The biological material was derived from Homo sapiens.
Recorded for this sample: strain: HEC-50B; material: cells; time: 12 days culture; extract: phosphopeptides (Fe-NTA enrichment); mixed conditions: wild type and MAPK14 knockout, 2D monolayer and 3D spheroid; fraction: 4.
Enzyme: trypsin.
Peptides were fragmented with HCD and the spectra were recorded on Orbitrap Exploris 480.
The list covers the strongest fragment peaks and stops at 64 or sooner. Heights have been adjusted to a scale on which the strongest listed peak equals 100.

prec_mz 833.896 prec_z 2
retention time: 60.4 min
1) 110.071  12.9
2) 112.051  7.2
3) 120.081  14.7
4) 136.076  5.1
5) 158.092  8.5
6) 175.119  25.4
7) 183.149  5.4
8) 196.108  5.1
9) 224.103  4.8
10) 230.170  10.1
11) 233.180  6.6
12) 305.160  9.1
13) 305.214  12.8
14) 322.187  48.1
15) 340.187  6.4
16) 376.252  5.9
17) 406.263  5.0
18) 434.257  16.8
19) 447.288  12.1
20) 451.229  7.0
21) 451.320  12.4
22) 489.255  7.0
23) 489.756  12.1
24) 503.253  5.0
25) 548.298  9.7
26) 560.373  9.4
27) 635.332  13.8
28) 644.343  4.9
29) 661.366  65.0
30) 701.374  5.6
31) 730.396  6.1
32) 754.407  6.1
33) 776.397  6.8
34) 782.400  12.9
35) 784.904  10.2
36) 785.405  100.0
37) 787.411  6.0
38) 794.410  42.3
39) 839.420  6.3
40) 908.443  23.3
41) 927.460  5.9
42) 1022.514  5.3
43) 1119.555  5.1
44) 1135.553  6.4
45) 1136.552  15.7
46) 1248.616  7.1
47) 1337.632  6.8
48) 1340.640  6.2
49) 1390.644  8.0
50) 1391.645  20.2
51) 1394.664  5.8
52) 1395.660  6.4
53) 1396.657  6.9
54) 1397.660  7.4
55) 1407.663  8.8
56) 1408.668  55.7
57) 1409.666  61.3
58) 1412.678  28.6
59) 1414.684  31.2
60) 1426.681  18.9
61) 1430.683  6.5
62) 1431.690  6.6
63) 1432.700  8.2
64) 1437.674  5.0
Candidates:
#1 [TMTpro]-ENSFGS[Phospho]PLEFR - 99%
Mods: a TMTpro tag on the N-terminus and phosphorylation on S6 | Formula: C65[13C]7H109N16[15N]2O25P | Bond coverage: 9 of 10 | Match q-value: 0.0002 | Observed mass: 1665.777 Da | Stretches of unproven order: P7-L8
Marked peaks: 175.12 (y1 +R), 322.19 (y2 +F), 451.23 (y3 +E), 661.37 (y5 +PL), 434.26 (b1 +[TMTpro]-E), 548.30 (b2 +N), 635.33 (b3 +S), 782.40 (b4 +F), 839.42 (b5 +G), 158.09 (y1-NH3), 305.16 (y2-NH3), 644.34 (y5-NH3), 787.41 (y7-H3PO4), 1135.55 (y10-H3PO4), 908.44 (b6-H3PO4), 406.26 (a1), 754.41 (a4), 784.90 (precursor-H3PO4(2+)), 340.19 (internal PLE), 120.08 (imm(F)), 305.21 (tag ion)